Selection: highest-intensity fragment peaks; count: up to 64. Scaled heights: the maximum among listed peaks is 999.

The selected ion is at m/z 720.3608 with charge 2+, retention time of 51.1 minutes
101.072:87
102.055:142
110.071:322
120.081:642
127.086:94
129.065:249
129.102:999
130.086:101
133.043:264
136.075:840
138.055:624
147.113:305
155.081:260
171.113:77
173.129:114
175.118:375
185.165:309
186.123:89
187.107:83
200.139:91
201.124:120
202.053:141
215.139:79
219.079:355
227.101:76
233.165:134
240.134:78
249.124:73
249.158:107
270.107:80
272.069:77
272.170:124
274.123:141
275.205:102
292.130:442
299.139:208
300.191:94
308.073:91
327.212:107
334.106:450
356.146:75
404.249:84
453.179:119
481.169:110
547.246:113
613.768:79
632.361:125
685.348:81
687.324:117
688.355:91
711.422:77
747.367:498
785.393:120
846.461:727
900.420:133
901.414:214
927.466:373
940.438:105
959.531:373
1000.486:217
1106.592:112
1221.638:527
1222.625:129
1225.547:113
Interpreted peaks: y1 at 147.113; y2 at 275.205; y3 at 404.249; y5 at 632.361; y7 at 846.461; y8 at 959.531; y9 at 1106.592; y10 at 1221.638; b2 at 219.079; b3 at 334.106; b4 at 481.169; y1-H2O at 129.102; y1-NH3 at 130.086; b2-CH4SO at 155.081; b3-CH4SO at 270.107; a4 at 453.179; parent-CH4SO++ at 688.355; E immonium at 102.055; F immonium at 120.081
Candidate sequences:
1. AM(ox)DFIVDDIEKK [confident, 99%]
Elemental formula: C63H102N14O22S; Mass error: +3.9 ppm; Share of listed intensity explained: 41%; Backbone bonds with an ion: 8 of 11; Neutral mass: 1438.707 Da

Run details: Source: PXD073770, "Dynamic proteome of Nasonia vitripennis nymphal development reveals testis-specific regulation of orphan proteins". The sample comes from Nasonia vitripennis. The protease used was trypsin. Spectra from Q Exactive HF.